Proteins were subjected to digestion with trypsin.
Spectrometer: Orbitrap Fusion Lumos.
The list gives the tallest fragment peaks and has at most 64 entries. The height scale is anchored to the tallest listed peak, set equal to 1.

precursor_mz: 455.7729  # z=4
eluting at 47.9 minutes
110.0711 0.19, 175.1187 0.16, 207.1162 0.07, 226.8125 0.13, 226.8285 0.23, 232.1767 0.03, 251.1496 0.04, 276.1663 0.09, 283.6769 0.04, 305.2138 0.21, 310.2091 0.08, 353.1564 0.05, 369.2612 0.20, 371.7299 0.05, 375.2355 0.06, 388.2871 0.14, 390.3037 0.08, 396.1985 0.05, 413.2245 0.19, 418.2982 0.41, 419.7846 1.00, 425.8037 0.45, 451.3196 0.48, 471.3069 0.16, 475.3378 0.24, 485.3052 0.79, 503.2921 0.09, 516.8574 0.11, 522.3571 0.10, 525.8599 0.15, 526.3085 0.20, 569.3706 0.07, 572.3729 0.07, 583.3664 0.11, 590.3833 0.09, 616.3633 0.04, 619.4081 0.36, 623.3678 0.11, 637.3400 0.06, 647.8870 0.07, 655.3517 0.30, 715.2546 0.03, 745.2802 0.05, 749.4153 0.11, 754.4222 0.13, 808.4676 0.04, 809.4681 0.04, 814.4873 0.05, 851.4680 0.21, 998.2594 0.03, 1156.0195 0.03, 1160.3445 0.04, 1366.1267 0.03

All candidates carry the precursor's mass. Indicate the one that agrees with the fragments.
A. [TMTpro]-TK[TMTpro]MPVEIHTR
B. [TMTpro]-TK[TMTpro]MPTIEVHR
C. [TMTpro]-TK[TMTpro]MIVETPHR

[TMTpro]-TK[TMTpro]MPVEIHTR, choice A. Match counts for b and y ions: 12 for A, 5 for B and 4 for C.

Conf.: firm, 99%
Assigned peaks: b2^2 419.7846, b3^2 485.3052, y5 655.3517, y7 851.4680, whole tag 305.2138, y4 526.3085, y3 413.2245, imm(H) 110.0711, y1 175.1187, y6 754.4222, b5^2 583.3664, y2 276.1663, y3^2 207.1162, b6^2 647.8870, y5-H2O 637.3400, y3-NH3 396.1985, int. IH 251.1496